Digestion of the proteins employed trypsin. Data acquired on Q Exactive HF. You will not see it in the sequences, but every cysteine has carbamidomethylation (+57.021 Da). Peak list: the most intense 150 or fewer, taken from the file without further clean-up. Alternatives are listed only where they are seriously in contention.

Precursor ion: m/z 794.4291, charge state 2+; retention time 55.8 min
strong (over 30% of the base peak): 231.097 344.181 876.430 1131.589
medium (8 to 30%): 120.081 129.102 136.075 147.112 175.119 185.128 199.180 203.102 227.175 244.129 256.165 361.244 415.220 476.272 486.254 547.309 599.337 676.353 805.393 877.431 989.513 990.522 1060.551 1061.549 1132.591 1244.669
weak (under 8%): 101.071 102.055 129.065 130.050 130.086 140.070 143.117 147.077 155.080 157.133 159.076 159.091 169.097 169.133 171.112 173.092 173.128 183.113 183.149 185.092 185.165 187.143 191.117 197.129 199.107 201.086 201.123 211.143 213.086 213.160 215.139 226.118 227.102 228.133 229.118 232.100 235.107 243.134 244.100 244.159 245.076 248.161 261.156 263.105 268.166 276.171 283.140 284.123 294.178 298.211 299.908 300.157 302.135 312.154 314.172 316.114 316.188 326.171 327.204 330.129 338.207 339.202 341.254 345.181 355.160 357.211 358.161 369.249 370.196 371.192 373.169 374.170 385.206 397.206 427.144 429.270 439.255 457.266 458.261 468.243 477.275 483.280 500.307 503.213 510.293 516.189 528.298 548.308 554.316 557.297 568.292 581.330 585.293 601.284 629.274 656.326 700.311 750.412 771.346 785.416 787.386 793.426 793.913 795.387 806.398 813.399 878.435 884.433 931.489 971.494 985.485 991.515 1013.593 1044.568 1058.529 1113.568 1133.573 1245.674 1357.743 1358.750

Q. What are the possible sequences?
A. TELIAAIAEEADLTK
Confidence in the match: confident, 99%
Runners-up: none in contention

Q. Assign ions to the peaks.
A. 102.055 is imm(E), 129.102 is y1-H2O, 130.086 is y1-NH3, 147.112 is y1, 157.133 is int. IA-CO, 173.092 is int. AE-CO, 185.128 is int. IA, 187.143 is int. LT-CO, 197.129 is int. LT-H2O, 199.180 is int. LI-CO, 201.086 is int. AE, 201.123 is int. DL-CO, 203.102 is a2, 213.086 is b2-H2O, 215.139 is int. LT, 227.175 is int. LI, 229.118 is int. DL, 231.097 is b2, 232.100 is b2 M+1, 243.134 is int. EL, 248.161 is y2, 256.165 is int. IAA, 298.211 is int. LIA, 300.157 is int. ADL, 314.172 is int. IAE, 316.114 is int. EAD, 316.188 is a3, 326.171 is b3-H2O, 327.204 is int. AAIA, 330.129 is int. AEE, 344.181 is b3, 345.181 is b3 M+1, 361.244 is y3, 369.249 is int. LIAA, 385.206 is int. AIAE, 429.270 is a4, 439.255 is b4-H2O, 457.266 is b4, 458.261 is y4-H2O, 476.272 is y4, 477.275 is y4 M+1, 486.254 is y9-H2O²⁺, 500.307 is a5, 510.293 is b5-H2O, 528.298 is b5, 547.309 is y5, 548.308 is y5 M+1, 557.297 is y11-H2O²⁺, 581.330 is b6-H2O, 599.337 is b6, 676.353 is y6, 785.416 is precursor-H2O²⁺, 787.386 is y7-H2O, 805.393 is y7, 806.398 is y7 M+1, 876.430 is y8, 877.431 is y8 M+1, 878.435 is y8 M+2, 971.494 is y9-H2O, 989.513 is y9, 990.522 is y9 M+1, 1060.551 is y10, 1061.549 is y10 M+1, 1113.568 is y11-H2O, 1131.589 is y11, 1132.591 is y11 M+1, 1244.669 is y12, 1245.674 is y12 M+1, 1357.743 is y13, 1358.750 is y13 M+1

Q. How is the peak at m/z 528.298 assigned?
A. At m/z 528.298: b5, corresponding to the first 5 residues (TELIA), charge 1+.

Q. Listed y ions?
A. y1, y2, y3, y4, y5, y6, y7, y8, y9, y10, y11, y12 and y13.

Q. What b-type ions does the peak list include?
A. b2, b3, b4, b5 and b6.